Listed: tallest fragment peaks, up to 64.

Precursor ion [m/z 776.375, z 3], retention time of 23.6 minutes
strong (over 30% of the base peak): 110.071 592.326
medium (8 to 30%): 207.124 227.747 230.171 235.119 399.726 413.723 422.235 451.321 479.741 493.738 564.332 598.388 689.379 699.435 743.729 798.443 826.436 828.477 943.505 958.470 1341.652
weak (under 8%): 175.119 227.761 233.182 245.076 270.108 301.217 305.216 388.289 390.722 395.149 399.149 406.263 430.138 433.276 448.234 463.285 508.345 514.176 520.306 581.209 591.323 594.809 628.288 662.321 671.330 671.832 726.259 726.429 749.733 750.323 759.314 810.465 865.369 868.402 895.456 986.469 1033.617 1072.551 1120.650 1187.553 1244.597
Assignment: (+304.21)-TGEPHC(+57.02)PGDEDETFK(+304.21)
Reliability: 99%
Mods: a TMTpro tag on the N-terminus, carbamidomethylation on C6 and a TMTpro tag on K15; Calculated mass: 2326.1033 Da; Intensity explained: 75%; Bonds covered: 13 of 14; Source protein: Carboxypeptidase D (CPD, O75976); Position in protein: 304-318; Taxon: Homo sapiens; Observed mass: 2326.103 Da; Stretches of unproven order: G8-D9
Annotation: 110.071 (imm H), 207.124 (internal PH-CO), 235.119 (internal PH), 245.076 (internal DE), 270.108 (internal PGD), 305.216 (whole tag), 395.149 (internal PHC(+57.02)), 399.149 (internal PGDE), 406.263 (b1), 413.723 (b5++), 430.138 (internal C(+57.02)PGD), 451.321 (y1), 463.285 (b2), 493.738 (b6++), 514.176 (internal PGDED), 564.332 (a3), 592.326 (b3), 598.388 (y2), 628.288 (b9++), 662.321 (y9-H2O++), 671.330 (y9++), 671.832 (y9++ iso1), 689.379 (b4), 699.435 (y3), 750.323 (b11++), 798.443 (a5), 810.465 (y4-H2O), 826.436 (b5), 828.477 (y4), 865.369 (b13++), 868.402 (y12++), 943.505 (y5), 958.470 (a6), 986.469 (b6), 1072.551 (y6), 1244.597 (y8), 1341.652 (y9)

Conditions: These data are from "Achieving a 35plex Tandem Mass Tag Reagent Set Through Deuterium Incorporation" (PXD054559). Material from Homo sapiens was analysed. Experimental condition: material: cells. Protease used: trypsin. Method used for fragmentation: HCD.